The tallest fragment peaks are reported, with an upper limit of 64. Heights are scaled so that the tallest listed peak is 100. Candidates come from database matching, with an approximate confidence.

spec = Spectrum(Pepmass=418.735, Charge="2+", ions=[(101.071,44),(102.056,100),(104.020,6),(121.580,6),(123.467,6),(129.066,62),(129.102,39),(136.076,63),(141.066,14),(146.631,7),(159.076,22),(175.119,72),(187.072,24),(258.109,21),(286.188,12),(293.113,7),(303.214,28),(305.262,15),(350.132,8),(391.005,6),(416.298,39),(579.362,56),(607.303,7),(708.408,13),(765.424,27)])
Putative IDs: {"AGEYLKR": "99%"}
Modified residues: none
Calculated monoisotopic mass: 835.4552 Da
Matched intensity: 85%
Bonds covered: 6 of 6
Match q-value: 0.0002
Protein: NADH dehydrogenase chain E (nuoE, Q0KCS6)
Protein positions: 97-103
Organism: Cupriavidus necator
Residues the ladder does not order: none
Fragment matches: 102.056 is immonium E, 175.119 is y1, 136.076 is immonium Y, 129.066 is b2, 579.362 is y4, 101.071 is a2, 416.298 is y3, 303.214 is y2, 765.424 is y6, 187.072 is GE internal, 159.076 is GE-CO internal, 258.109 is b3, 708.408 is y5, 286.188 is y2-NH3, 350.132 is GEY internal, 293.113 is EY internal

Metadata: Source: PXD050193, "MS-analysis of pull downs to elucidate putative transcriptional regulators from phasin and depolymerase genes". Species of origin: Cupriavidus necator H16. The sample was digested using trypsin. The peptides were measured on Q Exactive HF. Charge deconvolution was applied to those fragments whose charge was readable.